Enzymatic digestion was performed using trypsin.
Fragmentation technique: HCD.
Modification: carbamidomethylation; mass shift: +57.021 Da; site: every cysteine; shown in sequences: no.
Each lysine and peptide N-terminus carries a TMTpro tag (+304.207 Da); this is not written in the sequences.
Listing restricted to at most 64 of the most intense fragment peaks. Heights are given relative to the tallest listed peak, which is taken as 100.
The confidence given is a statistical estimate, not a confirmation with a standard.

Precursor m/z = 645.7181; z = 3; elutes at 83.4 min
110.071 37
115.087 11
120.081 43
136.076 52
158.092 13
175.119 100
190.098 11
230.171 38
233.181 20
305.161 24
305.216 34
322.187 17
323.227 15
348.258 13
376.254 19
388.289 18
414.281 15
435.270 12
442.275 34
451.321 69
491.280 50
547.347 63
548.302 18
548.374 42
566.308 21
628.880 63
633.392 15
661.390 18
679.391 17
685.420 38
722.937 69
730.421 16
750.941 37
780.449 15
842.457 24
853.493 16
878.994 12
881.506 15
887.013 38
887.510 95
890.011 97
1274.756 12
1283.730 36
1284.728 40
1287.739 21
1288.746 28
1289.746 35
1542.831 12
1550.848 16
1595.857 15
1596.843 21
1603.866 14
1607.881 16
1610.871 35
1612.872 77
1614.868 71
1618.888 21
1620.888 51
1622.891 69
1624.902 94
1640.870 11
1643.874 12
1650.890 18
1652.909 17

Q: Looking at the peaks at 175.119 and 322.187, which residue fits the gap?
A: For a gap of 147.068, the match is phenylalanine (F), with residue mass 147.068.

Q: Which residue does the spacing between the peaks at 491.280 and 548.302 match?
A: Spacing 57.022 -> glycine (G), residue mass 57.021.

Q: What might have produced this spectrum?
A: ADGIKYIMIFR (99%)

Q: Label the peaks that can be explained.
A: 175.119 -> y1, 322.187 -> y2, 435.270 -> y3, 566.308 -> y4, 679.391 -> y5, 842.457 -> y6, 1274.756 -> y7, 722.937 -> y9 2+, 780.449 -> y10 2+, 376.254 -> b1, 491.280 -> b2, 548.302 -> b3, 661.390 -> b4, 547.347 -> b5 2+, 628.880 -> b6 2+, 685.420 -> b7 2+, 750.941 -> b8 2+, 158.092 -> y1-NH3, 305.161 -> y2-NH3, 348.258 -> a1, 633.392 -> a4, 120.081 -> Imm-F, 136.076 -> Imm-Y, 305.216 -> whole tag

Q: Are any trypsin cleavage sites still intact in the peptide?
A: Yes, 1; the enzyme did not cut after K5.